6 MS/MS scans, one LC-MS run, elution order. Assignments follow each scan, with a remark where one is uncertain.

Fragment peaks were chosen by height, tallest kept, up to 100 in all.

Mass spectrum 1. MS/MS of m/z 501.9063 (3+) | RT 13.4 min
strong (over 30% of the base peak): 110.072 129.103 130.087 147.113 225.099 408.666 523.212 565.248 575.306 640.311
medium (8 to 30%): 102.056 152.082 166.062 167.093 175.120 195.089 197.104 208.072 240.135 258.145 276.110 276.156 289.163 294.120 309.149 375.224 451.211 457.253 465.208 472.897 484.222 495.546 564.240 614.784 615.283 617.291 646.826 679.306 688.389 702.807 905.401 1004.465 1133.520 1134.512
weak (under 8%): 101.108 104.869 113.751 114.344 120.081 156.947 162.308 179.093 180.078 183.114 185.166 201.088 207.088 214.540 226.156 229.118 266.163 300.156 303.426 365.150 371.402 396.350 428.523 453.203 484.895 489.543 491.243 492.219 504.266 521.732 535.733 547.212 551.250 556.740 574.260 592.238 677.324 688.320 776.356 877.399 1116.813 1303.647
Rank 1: unknown

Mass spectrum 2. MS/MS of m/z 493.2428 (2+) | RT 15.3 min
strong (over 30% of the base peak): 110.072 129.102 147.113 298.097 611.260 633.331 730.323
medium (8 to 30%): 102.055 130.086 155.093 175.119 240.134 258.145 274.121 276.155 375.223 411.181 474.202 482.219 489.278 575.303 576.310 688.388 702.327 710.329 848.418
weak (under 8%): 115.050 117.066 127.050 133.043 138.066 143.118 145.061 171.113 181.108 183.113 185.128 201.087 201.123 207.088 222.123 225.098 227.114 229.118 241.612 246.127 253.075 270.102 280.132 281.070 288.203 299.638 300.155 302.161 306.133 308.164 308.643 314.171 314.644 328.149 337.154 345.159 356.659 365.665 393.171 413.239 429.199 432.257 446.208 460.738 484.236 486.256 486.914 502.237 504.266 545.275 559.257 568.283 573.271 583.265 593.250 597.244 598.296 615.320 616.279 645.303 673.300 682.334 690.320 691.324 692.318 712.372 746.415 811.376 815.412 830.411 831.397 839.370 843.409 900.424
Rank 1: unassigned

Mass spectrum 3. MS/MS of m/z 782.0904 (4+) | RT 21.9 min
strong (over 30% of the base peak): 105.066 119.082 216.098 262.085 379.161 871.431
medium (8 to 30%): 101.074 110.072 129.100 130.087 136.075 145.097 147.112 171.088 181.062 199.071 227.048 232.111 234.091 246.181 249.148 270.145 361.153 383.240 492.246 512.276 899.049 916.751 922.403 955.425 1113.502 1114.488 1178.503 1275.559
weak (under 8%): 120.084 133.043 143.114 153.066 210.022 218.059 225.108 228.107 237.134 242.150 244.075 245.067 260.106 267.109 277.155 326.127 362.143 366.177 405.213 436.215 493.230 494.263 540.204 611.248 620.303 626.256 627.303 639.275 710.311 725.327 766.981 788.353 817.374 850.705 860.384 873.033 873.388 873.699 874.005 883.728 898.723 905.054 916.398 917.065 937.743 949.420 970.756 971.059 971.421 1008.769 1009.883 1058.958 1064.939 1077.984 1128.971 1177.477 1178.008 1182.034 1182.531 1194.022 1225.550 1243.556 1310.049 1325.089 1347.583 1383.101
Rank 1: no peptide assigned

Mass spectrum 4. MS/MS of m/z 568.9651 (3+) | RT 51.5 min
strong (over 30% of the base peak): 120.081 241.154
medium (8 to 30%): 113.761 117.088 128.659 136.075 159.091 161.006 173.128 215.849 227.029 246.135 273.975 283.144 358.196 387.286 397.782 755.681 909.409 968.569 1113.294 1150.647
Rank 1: unidentified

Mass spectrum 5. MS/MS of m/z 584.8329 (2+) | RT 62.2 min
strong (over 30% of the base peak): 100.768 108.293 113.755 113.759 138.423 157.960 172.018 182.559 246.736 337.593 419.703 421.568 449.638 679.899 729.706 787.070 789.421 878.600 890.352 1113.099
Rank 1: none found

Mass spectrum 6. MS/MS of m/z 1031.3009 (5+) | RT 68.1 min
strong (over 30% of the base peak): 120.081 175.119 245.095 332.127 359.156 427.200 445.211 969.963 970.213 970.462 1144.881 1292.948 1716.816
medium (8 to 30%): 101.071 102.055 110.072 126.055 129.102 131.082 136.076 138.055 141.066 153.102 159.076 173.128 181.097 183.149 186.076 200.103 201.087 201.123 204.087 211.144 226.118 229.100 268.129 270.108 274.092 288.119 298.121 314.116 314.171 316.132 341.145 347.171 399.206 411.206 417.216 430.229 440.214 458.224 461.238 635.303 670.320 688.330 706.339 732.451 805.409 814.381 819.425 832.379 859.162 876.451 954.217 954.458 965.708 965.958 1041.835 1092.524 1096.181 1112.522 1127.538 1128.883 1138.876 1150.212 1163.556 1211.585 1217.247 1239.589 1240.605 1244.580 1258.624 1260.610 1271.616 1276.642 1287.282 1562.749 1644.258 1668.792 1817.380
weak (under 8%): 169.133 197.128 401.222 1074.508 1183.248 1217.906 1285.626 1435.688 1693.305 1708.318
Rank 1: no peptide assigned

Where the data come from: The study covers Homo sapiens and Mycobacterium tuberculosis H37Rv. Conditions of this sample: material: exhaled breath condensate; extract: total protein, trypsin digest. Cleavage enzyme: trypsin. Run on Q Exactive HF-X.